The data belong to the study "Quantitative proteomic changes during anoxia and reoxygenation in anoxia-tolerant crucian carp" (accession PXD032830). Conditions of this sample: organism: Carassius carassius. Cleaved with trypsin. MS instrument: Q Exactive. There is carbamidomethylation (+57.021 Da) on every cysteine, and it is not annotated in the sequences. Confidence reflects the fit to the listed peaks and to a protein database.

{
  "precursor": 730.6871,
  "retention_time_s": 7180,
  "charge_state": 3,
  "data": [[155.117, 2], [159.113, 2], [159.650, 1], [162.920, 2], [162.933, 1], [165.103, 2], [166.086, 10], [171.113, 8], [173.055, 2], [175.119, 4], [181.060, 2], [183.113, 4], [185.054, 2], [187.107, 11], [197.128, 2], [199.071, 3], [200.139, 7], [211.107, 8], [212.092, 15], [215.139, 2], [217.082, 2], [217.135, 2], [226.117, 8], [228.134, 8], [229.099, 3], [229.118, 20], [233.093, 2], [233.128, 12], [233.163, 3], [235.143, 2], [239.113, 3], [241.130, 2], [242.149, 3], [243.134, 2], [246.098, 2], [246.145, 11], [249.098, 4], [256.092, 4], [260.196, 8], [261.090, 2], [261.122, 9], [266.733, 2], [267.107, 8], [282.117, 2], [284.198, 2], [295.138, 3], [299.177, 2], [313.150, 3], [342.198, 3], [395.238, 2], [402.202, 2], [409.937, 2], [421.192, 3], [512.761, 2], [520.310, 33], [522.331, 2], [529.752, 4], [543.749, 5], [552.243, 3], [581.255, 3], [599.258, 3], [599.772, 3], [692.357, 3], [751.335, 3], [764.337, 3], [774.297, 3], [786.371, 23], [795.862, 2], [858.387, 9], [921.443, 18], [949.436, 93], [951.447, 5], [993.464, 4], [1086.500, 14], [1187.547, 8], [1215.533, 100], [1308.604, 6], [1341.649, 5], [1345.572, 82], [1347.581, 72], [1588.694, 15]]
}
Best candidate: TREGNDLYHEMIESGVINL (0.90)
Calculated mass: 2189.0423 Da | Error: -1.3 ppm | Share of listed intensity explained: 42% | Cleavages seen: 6 of 18 | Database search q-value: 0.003 | Cleavage: one end was not made by the enzyme | Residues whose order the peaks leave open: T1-L7, M11-E13, S14-I17, N18-L19
Peaks accounted for: 228.134 = y2-18; 229.118 = y2-17; 241.130 = b2-17; 246.145 = y2; 342.198 = y3-17; 543.749 = b9^2; 599.258 = b10-18^2; 786.371 = b7; 921.443 = a8; 949.436 = b8; 1086.500 = b9; 1187.547 = a10; 1215.533 = b10; 1588.694 = b13